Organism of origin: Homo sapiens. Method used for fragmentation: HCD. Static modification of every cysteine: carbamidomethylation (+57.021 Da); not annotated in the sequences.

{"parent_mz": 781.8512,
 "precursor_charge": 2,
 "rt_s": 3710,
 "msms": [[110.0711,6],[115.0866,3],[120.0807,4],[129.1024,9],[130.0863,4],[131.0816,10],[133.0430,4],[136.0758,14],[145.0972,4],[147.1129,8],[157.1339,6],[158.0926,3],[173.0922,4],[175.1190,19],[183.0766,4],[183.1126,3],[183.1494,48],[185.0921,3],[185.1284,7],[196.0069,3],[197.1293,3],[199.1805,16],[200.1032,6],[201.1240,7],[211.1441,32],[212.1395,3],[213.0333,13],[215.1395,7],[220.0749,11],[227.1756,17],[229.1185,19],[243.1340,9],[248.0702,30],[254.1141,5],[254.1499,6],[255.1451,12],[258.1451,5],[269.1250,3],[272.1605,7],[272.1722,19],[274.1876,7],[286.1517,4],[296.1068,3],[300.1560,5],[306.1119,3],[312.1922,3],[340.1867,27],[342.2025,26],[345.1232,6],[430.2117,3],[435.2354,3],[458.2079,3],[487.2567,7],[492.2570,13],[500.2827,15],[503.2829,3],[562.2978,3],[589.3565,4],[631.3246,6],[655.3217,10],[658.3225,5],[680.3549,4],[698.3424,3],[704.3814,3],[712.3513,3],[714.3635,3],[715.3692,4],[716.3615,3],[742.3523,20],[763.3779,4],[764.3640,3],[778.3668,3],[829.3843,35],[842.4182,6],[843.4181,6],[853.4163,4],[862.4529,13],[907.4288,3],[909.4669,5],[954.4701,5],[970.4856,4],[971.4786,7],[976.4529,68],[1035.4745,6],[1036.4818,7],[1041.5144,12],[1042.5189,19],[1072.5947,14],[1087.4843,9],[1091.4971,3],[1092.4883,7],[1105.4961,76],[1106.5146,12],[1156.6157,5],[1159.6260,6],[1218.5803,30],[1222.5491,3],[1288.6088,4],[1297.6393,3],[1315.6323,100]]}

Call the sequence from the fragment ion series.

The precursor has m/z 781.8512 and charge 2+, which gives a neutral mass of 1561.688 Da.

y ladder, read from the C-terminal end, beginning with water plus a proton (19.018):
y1 175.1190: +156.1012 = R
y2 272.1722: +97.0532 = P
y3 435.2354: +163.0632 = Y
y4 492.2570: +57.0216 = G
y5 655.3217: +163.0647 = Y
y6 742.3523: +87.0306 = S
y7 829.3843: +87.0320 = S
y8 976.4529: +147.0686 = F
y9 1105.4961: +129.0432 = E
y10 1218.5803: +113.0842 = L/I
y11 1315.6323: +97.0520 = P
End of the y ladder to MH+: 247.06 = possibly C(+57.02) + S (order not shown)

The b ions, taken from the N-terminus, build up from a proton (1.007):
b2 248.0702: +247.0629 = possibly C(+57.02) + S (order not shown)
b3 345.1232: +97.0530 = P
b4 458.2079: +113.0847 = L/I

Combined: <gap 247.0629>PLEFSSYGYPR. These steps give only the mass of each gap. Read L as L or I.

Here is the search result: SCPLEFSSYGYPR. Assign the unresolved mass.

SC(+57.02) accounts for the 247.0629 gap (calc. 247.063).
Its calculated mass is 1561.687 Da, and the precursor gives 1561.688.

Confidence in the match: confident
Matched peaks: 175.1190 is y1; 272.1722 is y2; 435.2354 is y3; 492.2570 is y4; 655.3217 is y5; 742.3523 is y6; 829.3843 is y7; 976.4529 is y8; 1105.4961 is y9; 1218.5803 is y10; 1315.6323 is y11; 658.3225 is y11++; 248.0702 is b2; 345.1232 is b3; 458.2079 is b4; 158.0926 is y1-NH3; 255.1451 is y2-NH3; 1087.4843 is y9-H2O; 220.0749 is a2; 430.2117 is a4; 183.1494 is int. PL-CO; 211.1441 is int. PL; 215.1395 is int. LE-CO; 243.1340 is int. LE; 340.1867 is int. PLE; 487.2567 is int. PLEF; 120.0807 is Imm-F; 133.0430 is Imm-C(cam); 136.0758 is Imm-Y